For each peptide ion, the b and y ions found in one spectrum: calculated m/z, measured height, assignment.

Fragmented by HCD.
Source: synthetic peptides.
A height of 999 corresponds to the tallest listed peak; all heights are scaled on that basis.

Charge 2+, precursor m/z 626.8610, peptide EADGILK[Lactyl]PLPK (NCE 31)
147.113 655 y1
201.087 109 b2
244.166 680 y2
357.250 48 y3
373.135 133 b4
384.255 102 y6++
454.302 748 y4
486.219 76 b5
553.808 33 b10++
654.419 335 y5
767.503 999 y6
799.420 25 b7
880.587 46 y7
896.472 156 b8
937.608 253 y8
1009.556 26 b9
1052.635 158 y9
1106.609 62 b10
1123.672 12 y10

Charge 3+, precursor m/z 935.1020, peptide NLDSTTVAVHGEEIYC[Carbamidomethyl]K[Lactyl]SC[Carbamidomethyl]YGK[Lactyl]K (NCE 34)
147.113 999 y1
228.134 804 b2
284.160 242 y4++
343.161 488 b3
347.229 949 y2
404.250 500 y3
567.314 329 y4
815.391 530 b15++

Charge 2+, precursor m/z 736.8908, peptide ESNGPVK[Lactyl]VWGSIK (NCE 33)
147.113 270 y1
217.082 67 b2
260.197 175 y2
331.125 22 b3
347.229 152 y3
388.146 36 b4
404.250 497 y4
442.230 19 b8++
445.261 23 y7++
494.795 7 y8++
543.321 358 y9++
571.832 94 y10++
584.267 16 b6
590.330 999 y5
628.854 13 y11++
689.398 861 y6
784.384 12 b7
883.452 19 b8
889.514 979 y7
988.583 206 y8
1085.635 473 y9
1142.657 364 y10
1256.700 71 y11
1326.669 10 b12
1343.732 8 y12

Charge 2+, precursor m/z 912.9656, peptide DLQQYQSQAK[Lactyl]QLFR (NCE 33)
175.119 999 y1
229.118 328 b2
322.187 171 y2
357.177 345 b3
435.271 151 y3
563.330 142 y4
834.483 163 y6
962.542 159 y7
991.448 115 b8
1049.574 501 y8
1177.632 398 y9
1340.696 399 y10
1468.754 219 y11

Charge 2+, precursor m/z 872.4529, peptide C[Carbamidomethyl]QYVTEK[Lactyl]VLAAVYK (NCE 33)
147.113 246 y1
310.176 659 y2
409.245 242 y3
480.282 549 y4
482.297 26 y8++
551.319 538 y5
632.816 31 b10++
664.403 489 y6
763.471 362 y7
963.587 308 y8
1092.630 228 y9
1193.678 999 y10
1292.746 413 y11
1455.809 393 y12

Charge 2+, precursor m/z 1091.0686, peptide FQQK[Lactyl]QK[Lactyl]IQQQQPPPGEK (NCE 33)
147.113 20 y1
276.134 124 b2
333.177 27 y3
404.193 87 b3
430.230 161 y4
527.282 364 y5
604.309 78 b4
624.335 999 y6
625.330 192 y11++
732.367 36 b5
752.394 18 y7
880.452 39 y8
932.484 80 b6
1008.511 19 y9
1045.568 51 b7
1136.569 88 y10
1249.654 92 y11
1449.770 75 y12
1577.828 20 y13

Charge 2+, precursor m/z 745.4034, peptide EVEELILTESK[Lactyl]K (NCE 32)
147.113 172 y1
229.118 409 b2
347.229 250 y2
358.161 201 b3
434.261 340 y3
445.763 9 y7++
487.203 337 b4
563.304 240 y4
600.288 234 b5
664.351 757 y5
713.372 130 b6
777.435 999 y6
890.519 722 y7
927.503 14 b8
1003.603 291 y8
1132.646 186 y9
1261.689 219 y10

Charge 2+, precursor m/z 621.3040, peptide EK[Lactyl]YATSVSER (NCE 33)
175.119 115 y1
304.162 22 y2
330.166 202 b2
391.194 112 y3
456.725 7 y8++
490.262 83 y4
493.229 51 b3
556.783 10 y9++
564.266 7 b4
577.294 265 y5
678.342 455 y6
749.379 571 y7
912.442 999 y8
1112.558 7 y9

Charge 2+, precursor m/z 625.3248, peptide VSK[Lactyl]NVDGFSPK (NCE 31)
147.113 319 y1
187.108 297 b2
244.166 695 y2
331.198 415 y3
387.224 66 b3
478.266 100 y4
501.267 191 b4
532.275 207 y9++
535.287 481 y5
575.791 83 y10++
600.335 70 b5
650.314 415 y6
749.383 511 y7
772.384 31 b7
863.426 999 y8
1063.542 233 y9
1150.574 223 y10

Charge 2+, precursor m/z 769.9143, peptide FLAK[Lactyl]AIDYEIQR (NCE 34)
175.119 402 y1
261.160 410 b2
303.178 62 y2
332.197 114 b3
416.262 154 y3
532.313 48 b4
545.304 104 y4
603.350 38 b5
708.367 538 y5
823.394 472 y6
936.479 541 y7
1007.516 999 y8
1207.632 275 y9
1278.669 474 y10

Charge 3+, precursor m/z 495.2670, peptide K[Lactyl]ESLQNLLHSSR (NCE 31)
175.119 169 y1
209.103 2 b3++
243.625 319 y4++
262.151 137 y2
300.167 104 y5++
329.674 20 b5++
330.166 320 b2
349.183 414 y3
356.709 51 y6++
386.695 53 b6++
413.730 80 y7++
417.198 180 b3
477.759 166 y8++
486.242 999 y4
530.282 65 b4
534.301 153 y9++
568.309 27 b9++
577.817 476 y10++
599.326 560 y5
642.339 136 y11++
658.341 114 b5
712.410 184 y6
772.384 139 b6
826.453 243 y7
885.468 42 b7
954.512 121 y8
998.552 6 b8

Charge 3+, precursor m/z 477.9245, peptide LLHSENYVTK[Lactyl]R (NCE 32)
175.119 168 y1
188.121 4 y2++
227.175 12 b2
238.645 67 y3++
288.179 41 y4++
290.658 4 b5++
347.680 27 b6++
364.234 69 b3
369.711 4 y5++
375.235 97 y2
426.732 1 y6++
429.211 19 b7++
451.266 16 b4
476.283 999 y3
478.745 37 b8++
491.254 1 y7++
529.269 1 b9++
575.351 325 y4
580.309 49 b5
629.327 4 b10++
659.841 3 y10++
694.352 211 b6
738.414 37 y5
852.457 4 y6
857.415 229 b7
956.484 5 b8
981.500 2 y7
1068.532 5 y8